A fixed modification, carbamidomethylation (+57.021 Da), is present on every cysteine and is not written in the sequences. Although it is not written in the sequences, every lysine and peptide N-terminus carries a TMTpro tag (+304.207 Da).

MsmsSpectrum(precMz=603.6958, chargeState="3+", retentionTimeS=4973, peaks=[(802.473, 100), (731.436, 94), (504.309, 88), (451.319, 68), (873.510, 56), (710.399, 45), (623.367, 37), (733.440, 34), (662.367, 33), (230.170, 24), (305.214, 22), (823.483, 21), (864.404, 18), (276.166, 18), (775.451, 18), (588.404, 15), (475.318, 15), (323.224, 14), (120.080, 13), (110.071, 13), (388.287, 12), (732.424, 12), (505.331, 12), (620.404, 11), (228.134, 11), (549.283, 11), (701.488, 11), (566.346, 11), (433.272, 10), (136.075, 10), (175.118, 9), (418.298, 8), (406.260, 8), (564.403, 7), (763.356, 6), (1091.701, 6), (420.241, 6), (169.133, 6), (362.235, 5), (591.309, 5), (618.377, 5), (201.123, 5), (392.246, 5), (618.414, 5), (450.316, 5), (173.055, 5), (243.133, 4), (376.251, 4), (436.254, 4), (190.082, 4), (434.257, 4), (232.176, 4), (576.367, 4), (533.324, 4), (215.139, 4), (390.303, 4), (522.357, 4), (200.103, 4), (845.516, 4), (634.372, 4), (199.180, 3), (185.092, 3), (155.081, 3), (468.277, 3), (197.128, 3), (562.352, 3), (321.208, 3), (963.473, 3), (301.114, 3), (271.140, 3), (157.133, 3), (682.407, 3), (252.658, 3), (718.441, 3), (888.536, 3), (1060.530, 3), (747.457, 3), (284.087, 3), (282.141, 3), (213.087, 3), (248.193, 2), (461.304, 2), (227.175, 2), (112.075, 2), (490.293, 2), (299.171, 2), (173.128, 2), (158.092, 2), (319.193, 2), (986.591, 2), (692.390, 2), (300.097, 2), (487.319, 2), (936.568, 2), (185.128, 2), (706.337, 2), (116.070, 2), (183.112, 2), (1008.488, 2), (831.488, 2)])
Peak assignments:
| m/z | ion |
|---|---|
| 451.319 | y1+ |
| 566.346 | y2+ |
| 623.367 | y3+ |
| 710.399 | y4+ |
| 823.483 | y5+ |
| 936.568 | y6+ |
| 362.235 | b1+ |
| 433.272 | b2+ |
| 504.309 | b3+ |
| 731.436 | b5+ |
| 802.473 | b6+ |
| 873.510 | b7+ |
| 986.591 | b8+ |
| 692.390 | y4-H2O+ |
| 845.516 | a7+ |
| 157.133 | int(AI-CO) |
| 173.055 | int(GD) |
| 173.128 | int(LS-CO) |
| 183.112 | int(LS-H2O) |
| 185.128 | int(AI) |
| 199.180 | int(IL-CO) |
| 200.103 | int(QA) |
| 201.123 | int(LS) |
| 227.175 | int(IL) |
| 228.134 | int(VQ) |
| 271.140 | int(QAA) |
| 299.171 | int(AVQ) |
| 305.214 | intact tag |
Possible sequences: {"GAAVQAAILSGDK": "99%"}
Modified residues: only the fixed ones
Molecular formula: C67[13C]14H139N17[15N]4O24
Monoisotopic mass: 1808.0653 Da
Precursor mass error: +0.2 ppm
Matched intensity: 55%
From protein: Heat shock cognate 71 kDa protein (Hspa8, P63017)
Residues: 372-384
Protein's organism: Mus musculus
Termini: one end was not made by the enzyme

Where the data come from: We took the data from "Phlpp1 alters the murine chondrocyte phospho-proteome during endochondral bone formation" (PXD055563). Species of origin: Mus musculus. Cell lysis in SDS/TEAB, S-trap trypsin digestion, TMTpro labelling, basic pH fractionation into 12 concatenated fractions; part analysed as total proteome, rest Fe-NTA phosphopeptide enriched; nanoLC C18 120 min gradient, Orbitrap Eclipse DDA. The protease here was trypsin.